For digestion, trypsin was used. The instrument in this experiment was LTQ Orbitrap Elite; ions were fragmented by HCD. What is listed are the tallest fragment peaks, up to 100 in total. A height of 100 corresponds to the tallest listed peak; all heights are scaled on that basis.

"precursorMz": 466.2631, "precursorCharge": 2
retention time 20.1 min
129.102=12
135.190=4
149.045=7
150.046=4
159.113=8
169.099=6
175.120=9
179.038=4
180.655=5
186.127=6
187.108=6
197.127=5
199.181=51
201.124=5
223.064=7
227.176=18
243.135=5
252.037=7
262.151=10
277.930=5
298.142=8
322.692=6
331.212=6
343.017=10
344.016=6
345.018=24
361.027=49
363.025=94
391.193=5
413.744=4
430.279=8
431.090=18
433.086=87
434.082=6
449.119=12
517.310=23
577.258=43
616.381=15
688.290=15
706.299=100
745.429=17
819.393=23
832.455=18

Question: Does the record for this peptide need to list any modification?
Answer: No modification to report.

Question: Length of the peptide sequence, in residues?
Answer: Residue count: 9.

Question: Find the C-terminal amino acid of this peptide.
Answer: Arginine, written R.

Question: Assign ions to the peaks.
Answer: 175.120 (y1), 331.212 (y3), 430.279 (y4), 517.310 (y5), 616.381 (y6), 745.429 (y7), 832.455 (y8), 187.108 (b2), 169.099 (b2-H2O), 298.142 (b3-H2O), 159.113 (a2)

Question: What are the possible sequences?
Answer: VSEVSVVGR
Assignment confidence: 0.99

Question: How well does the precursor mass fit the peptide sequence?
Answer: Compared with the calculated m/z (466.2640), the error amounts to -1.9 ppm.

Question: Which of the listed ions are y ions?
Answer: y1, y3, y4, y5, y6, y7 and y8.